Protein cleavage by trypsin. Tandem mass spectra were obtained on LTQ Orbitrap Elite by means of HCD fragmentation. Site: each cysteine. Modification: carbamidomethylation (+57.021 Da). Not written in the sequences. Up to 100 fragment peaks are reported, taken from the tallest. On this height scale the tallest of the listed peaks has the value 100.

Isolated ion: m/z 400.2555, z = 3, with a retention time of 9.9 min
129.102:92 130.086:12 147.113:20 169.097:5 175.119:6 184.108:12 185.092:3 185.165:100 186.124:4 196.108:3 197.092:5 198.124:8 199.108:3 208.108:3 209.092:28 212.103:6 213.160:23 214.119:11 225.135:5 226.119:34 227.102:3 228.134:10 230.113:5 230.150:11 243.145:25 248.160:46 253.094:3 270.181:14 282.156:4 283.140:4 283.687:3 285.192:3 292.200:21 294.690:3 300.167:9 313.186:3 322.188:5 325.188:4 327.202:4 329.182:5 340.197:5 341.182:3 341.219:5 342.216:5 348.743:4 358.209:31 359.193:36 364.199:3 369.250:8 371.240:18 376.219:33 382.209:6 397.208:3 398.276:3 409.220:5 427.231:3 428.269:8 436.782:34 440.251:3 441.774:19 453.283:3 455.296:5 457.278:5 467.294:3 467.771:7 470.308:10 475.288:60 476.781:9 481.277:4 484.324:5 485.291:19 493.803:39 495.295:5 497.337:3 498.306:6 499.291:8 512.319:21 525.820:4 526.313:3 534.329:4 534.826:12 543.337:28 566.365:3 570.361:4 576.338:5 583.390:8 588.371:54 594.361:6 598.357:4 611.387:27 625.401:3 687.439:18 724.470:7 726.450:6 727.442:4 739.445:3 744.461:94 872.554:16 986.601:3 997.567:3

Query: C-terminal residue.
K, lysine.

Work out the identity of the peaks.
147.113: y1 +K
248.160: y2 +T
376.219: y3 +Q
475.288: y4 +V
588.371: y5 +L
294.690: y5++
687.439: y6 +V
744.461: y7 +G
872.554: y8 +K
436.782: y8++
986.601: y9 +N
493.803: y9++
543.337: y10++ +V
213.160: b2 +LV
327.202: b3 +N
455.296: b4 +K
512.319: b5 +G
611.387: b6 +V
724.470: b7 +L
129.102: y1-H2O
130.086: y1-NH3
230.150: y2-H2O
358.209: y3-H2O
359.193: y3-NH3
457.278: y4-H2O
570.361: y5-H2O
726.450: y7-H2O
428.269: y8-NH3++
485.291: y9-NH3++
534.329: y10-H2O++
534.826: y10-NH3++
495.295: b5-NH3
594.361: b6-NH3
467.294: b9-H2O++
185.165: a2
484.324: a5
583.390: a6
186.124: internal-KG
212.103: internal-QT-H2O
214.119: internal-VN
228.134: internal-VQ
230.113: internal-QT
243.145: internal-NK
270.181: internal-GVL
285.192: internal-KGV
300.167: internal-NKG
329.182: internal-VQT
341.219: internal-LVQ
342.216: internal-VNK
369.250: internal-GVLV
398.276: internal-KGVL

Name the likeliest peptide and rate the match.
LVNKGVLVQTK - 99%

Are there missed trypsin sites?
1 altogether: after K4.

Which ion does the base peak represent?
m/z 185.165 is assigned as a2, that is, the first 2 residues (LV), charge 1+, minus CO.

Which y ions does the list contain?
y1, y2, y3, y4, y5, y6, y7, y8, y9 and y10.